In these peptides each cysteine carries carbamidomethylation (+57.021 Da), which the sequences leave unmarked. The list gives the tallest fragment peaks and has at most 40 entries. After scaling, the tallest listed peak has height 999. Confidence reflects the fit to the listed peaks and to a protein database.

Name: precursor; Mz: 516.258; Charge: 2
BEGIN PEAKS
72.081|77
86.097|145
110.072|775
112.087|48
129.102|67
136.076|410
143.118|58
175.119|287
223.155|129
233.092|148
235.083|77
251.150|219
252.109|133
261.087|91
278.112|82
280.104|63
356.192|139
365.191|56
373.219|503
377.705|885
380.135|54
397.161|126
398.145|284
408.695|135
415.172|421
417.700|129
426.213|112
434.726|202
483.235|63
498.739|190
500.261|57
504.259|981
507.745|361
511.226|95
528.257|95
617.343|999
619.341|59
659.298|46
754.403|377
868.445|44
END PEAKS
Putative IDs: {"YNHLMPTR": 0.99}
Modifications: none
Cleavages seen: 6 of 7
Protein match: Large ribosomal subunit protein eL27 (RPL27, P61353)
Location: 77-84
Observed mass: 1030.501 Da
Order not fixed by the main ion series: P6-T7
Fragment annotation: {"imm(L/I)": 86.097, "imm(H)": 110.072, "imm(R-NH3)": 112.087, "imm(Y)": 136.076, "y1": 175.119, "internal HL-CO": 223.155, "internal HL": 251.150, "internal NH": 252.109, "b2-NH3": 261.087, "b2": 278.112, "y3-NH3": 356.192, "internal NHL": 365.191, "y3": 373.219, "y6(2+)": 377.705, "b3-H2O": 397.161, "b3-NH3": 398.145, "b3": 415.172, "y7-NH3(2+)": 426.213, "y7(2+)": 434.726, "a4": 500.261, "y4": 504.259, "precursor-NH3(2+)": 507.745, "b4-NH3": 511.226, "b4": 528.257, "y5": 617.343, "b5": 659.298, "y6": 754.403, "y7": 868.445}

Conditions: In terms of species, the sample is from Homo sapiens. Experimental condition: run type: fraction series; strain: Hep3B; material: cells; health: hepatocellular carcinoma; method: Q Exactive, data-dependent LC-MS/MS; fraction: fraction 5. Fragmentation by HCD.